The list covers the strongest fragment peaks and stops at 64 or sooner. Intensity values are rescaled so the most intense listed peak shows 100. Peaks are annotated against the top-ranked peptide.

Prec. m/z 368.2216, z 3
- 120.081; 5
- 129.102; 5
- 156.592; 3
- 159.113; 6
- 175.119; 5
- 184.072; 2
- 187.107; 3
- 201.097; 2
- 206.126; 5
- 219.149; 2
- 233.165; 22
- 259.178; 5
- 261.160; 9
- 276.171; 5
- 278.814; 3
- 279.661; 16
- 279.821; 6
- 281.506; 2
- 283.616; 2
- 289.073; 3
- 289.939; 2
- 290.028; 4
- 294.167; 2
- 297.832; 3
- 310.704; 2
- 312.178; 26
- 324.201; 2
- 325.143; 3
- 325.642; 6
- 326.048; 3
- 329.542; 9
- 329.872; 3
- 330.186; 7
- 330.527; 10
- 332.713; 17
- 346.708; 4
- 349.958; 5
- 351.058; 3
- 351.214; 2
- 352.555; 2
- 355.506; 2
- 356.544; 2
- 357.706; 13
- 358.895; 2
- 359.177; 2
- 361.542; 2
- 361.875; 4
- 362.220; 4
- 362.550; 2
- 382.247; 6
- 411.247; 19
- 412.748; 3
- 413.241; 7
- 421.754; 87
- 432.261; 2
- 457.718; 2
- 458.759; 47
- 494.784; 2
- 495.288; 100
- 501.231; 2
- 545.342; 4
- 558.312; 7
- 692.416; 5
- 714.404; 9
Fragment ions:
imm(F)	120.081
y2 2+	156.592
y1	175.119
y3 2+	206.126
a2	233.165
b2	261.160
FK internal	276.171
y4 2+	279.661
y7 3+	281.506
y2-H2O	294.167
y2	312.178
y8 3+	330.527
b6 2+	346.708
y6 2+	357.706
p-H2O 3+	362.220
p-NH3 3+	362.550
y3	411.247
y7-NH3 2+	413.241
y7 2+	421.754
FKGV internal	432.261
y8 2+	495.288
b5	545.342
y4	558.312
b6	692.416
y6	714.404
Interpretation: IFKGVFVHR, probability 0.99
Modifications: none | Formula: C54H83N15O10 | Calculated mass: 1101.6447 Da | Cleavages seen: 7 of 8 | Protein's organism: Homo sapiens

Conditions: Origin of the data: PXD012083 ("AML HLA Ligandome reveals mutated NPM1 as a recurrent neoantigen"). Taxon: Homo sapiens. Cell lysis, HLA class I capture with W6/32 or HLA-DR capture with L243 on Protein A Sepharose, acetic acid elution, MWCO filtration, C18 StageTip desalting; nanoLC-MS/MS on in-house C18 columns, Orbitrap Elite (patients) or Fusion Lumos (cell lines). Sample conditions: material: peripheral blood mononuclear cells; clinical group: acute myeloid leukemia; extract: HLA-bound peptides (immunoprecipitation). The peptides were not produced by a protease digestion step. MS/MS fragmentation: CID.